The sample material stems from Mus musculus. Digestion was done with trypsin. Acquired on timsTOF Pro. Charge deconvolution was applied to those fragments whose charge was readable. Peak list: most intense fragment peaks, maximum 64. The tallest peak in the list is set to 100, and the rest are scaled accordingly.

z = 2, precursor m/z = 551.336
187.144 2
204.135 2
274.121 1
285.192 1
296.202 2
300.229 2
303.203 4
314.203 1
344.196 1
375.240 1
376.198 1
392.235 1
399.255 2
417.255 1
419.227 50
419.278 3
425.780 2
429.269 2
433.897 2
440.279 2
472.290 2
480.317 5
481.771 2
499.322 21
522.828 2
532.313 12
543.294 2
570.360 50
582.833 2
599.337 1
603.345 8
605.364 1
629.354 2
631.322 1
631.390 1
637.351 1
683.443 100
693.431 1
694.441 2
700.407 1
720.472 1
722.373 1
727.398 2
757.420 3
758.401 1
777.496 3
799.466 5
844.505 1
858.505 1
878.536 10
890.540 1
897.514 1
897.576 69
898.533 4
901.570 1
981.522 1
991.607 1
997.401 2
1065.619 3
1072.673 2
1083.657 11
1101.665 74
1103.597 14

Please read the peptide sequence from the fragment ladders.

Precursor record: m/z 551.336 | charge 2+ | neutral mass 1100.657 Da.

The y-ion series, read from the C-terminus, with a start of 19.018 (water plus a proton):
y2 204.135: +185.117 = a mass that would fit G + K
y3 303.203: +99.068 = V
y5 499.322: +196.119 = a mass that would fit P + V
y6 570.360: +71.038 = A
y7 683.443: +113.083 = L/I
y 897.576: +214.133 = a mass that would fit L/I + T
Last y -> MH+ (whole peptide): 204.09 = a mass that would fit F + G

b-ion series, N-terminus onward, starting at 1.007 (a proton):
b 419.227: +418.220 = a stretch of undetermined residues
b 532.313: +113.086 = L/I
b 603.345: +71.032 = A
b 700.407: +97.062 = P
b 799.466: +99.059 = V
b 898.533: +99.067 = V
Between the last b ion and the whole peptide (MH+ - H2O): 185.12 = a mass that would fit G + K

Combined: [204.09 Da][214.133 Da]LAPVV[185.117 Da]. These steps give only the mass of each gap. Mass does not tell L from I, so L stands for either.

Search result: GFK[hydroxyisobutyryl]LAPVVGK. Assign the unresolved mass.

GF accounts for the 204.09 gap (calc. 204.090).
K[hydroxyisobutyryl] accounts for the 214.133 gap (calc. 214.132).
GK accounts for the 185.117 gap (calc. 185.116).
Peptide mass: 1100.659 Da (calculated).

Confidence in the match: probable, 90%
Interpreted peaks:
ion	m/z
y2	204.135
y3	303.203
y5	499.322
y6	570.360
y7	683.443
y8	897.576
y9 2+	522.828
b3	419.227
b4	532.313
b5	603.345
b6	700.407
b7	799.466
b8	898.533
y3-H2O	285.192
p	1101.665